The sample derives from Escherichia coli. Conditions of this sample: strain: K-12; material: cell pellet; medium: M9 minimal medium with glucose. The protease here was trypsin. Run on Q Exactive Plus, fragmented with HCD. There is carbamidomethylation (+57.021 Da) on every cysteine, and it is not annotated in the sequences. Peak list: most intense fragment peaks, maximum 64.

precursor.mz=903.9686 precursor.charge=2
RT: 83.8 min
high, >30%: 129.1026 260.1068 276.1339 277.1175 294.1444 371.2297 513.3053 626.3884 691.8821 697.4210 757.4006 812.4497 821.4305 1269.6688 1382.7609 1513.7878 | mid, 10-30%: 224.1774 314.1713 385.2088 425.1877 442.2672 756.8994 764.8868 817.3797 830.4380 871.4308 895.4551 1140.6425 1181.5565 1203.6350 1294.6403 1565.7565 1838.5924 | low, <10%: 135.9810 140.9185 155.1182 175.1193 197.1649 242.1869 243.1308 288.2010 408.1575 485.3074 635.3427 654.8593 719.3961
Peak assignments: y_2 +QF at 294.1444 | y_3 +M at 425.1877 | y_10 at 1181.5565 | y_11 +L at 1294.6403 | y_14 +EAA at 1565.7565 | b_2 +KI at 242.1869 | b_3 +E at 371.2297 | b_4 +A at 442.2672 | b_5 +A at 513.3053 | b_6 +L at 626.3884 | b_7 +A at 697.4210 | b_8 +D at 812.4497 | b_11 +KEA at 1140.6425 | b_12 +E at 1269.6688 | b_12++ at 635.3427 | b_13 +L at 1382.7609 | b_13++ at 691.8821 | b_14 +M at 1513.7878 | b_14++ at 757.4006 | b_15++ +Q at 821.4305 | y_2-H2O at 276.1339 | y_2-NH3 at 277.1175 | y_3-NH3 at 408.1575 | b_2-H2O at 224.1774 | a_5 at 485.3074 | p-NH3++ at 895.4551 | int. MQ at 260.1068 | int. IEA at 314.1713 | int. IEAA at 385.2088
What it could be:
  KIEAALADKEAELMQF (prob. 99%)
Molecular formula: C80H131N19O26S | Monoisotopic mass: 1805.9233 Da | Precursor mass error: -0.4 ppm | Intensity explained: 81% | Cleavages seen: 12 of 15 | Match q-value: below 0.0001 | Protein: Ribosome-recycling factor (frr, P0A807) | Location: 170-185 | Organism: Escherichia coli | Precursor neutral mass: 1805.923 Da | Residues the ladder does not order: K1-I2, K9-A11